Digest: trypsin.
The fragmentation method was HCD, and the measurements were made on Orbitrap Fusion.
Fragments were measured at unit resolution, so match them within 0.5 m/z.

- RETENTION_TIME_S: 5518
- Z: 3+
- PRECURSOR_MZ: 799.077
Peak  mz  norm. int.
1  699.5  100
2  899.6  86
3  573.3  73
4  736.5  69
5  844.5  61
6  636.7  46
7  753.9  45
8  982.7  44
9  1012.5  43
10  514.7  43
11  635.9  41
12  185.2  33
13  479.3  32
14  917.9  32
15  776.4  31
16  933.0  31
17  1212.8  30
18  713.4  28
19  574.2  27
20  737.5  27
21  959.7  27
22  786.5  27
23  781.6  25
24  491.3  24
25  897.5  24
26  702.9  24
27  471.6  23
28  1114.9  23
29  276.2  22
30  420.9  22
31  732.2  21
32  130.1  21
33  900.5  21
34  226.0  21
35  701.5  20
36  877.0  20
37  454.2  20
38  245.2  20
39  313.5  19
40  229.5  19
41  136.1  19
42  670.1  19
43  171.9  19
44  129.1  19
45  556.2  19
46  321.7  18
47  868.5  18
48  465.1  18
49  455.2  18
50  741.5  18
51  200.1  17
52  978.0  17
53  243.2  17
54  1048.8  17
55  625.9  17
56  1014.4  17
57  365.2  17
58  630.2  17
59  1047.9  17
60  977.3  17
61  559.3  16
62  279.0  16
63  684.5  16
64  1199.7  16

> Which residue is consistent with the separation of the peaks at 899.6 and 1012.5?
The two peaks differ by 112.9; this matches leucine or isoleucine (L/I), residue mass 113.1.

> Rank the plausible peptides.
HEFLGEMIANQLIYYPTVTR (0.99)

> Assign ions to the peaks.
899.6 → y(7)
573.3 → y(5)
736.5 → y(6)
844.5 → b(7)
982.7 → y(17)-H2O²⁺
1012.5 → y(8)
514.7 → b(9)²⁺
635.9 → b(11)²⁺
479.3 → b(8)²⁺
776.4 → y(13)²⁺
713.4 → b(6)
574.2 → y(5) iso1
737.5 → y(6) iso1
276.2 → y(2)
900.5 → y(7) iso1
136.1 → imm Y
684.5 → y(11)²⁺

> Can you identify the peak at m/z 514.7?
The ion at m/z 514.7 is b(9)²⁺, corresponding to the first 9 residues (HEFLGEMIA), charge 2+.

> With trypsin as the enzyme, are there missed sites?
None were missed.

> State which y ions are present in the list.
y2, y5, y6, y7, y8, y11 and y13.

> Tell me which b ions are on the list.
b6, b7, b8, b9 and b11.